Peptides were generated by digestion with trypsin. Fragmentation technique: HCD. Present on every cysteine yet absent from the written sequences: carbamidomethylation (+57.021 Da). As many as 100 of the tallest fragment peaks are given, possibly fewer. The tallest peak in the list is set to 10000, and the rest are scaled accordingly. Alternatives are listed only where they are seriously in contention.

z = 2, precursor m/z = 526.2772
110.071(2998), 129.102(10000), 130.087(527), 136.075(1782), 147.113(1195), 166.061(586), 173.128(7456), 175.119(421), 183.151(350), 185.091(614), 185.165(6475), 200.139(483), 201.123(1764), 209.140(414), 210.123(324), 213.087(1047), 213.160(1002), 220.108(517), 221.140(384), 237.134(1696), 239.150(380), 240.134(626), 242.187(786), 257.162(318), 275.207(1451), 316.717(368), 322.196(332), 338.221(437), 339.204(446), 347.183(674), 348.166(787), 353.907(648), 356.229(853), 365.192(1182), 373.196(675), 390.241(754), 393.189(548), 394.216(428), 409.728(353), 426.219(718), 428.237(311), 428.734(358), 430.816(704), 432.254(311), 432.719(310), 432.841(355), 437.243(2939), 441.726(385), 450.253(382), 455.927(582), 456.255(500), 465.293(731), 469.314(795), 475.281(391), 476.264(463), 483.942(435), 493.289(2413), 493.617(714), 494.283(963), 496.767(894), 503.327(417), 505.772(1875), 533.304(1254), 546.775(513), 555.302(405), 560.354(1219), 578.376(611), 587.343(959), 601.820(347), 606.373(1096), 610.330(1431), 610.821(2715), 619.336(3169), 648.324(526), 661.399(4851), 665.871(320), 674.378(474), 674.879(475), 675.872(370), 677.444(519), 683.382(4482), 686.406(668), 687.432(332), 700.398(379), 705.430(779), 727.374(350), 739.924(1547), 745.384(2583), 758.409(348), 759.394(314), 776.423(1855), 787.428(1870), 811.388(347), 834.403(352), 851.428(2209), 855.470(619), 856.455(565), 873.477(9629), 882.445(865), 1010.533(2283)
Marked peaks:
| m/z | ion |
|---|---|
| 147.11 | y1 +K |
| 275.21 | y2 +K |
| 390.24 | y3 +D |
| 503.33 | y4 +L |
| 851.43 | y7 +SNM[+15.9949] |
| 426.22 | y7^2 |
| 201.12 | b2 +SL |
| 129.10 | y1-18 |
| 130.09 | y1-17 |
| 700.40 | y6-64 |
| 787.43 | y7-64 |
| 834.40 | y7-17 |
| 394.22 | y7-64^2 |
| 173.13 | a2 |
Candidates: {"SLSNM[+15.9949]LDKK": 0.90}
PTMs: oxidation on M5
Theoretical neutral mass: 1050.5379 Da
Matched intensity: 24%
Cleavages seen: 5 of 8
Probably co-isolated: VLKQVHPDTGISRK [z=3] - b2 213.16, b4 469.31, y5 560.35, y6 661.40, y7 776.42, y8 873.48, y9 1010.53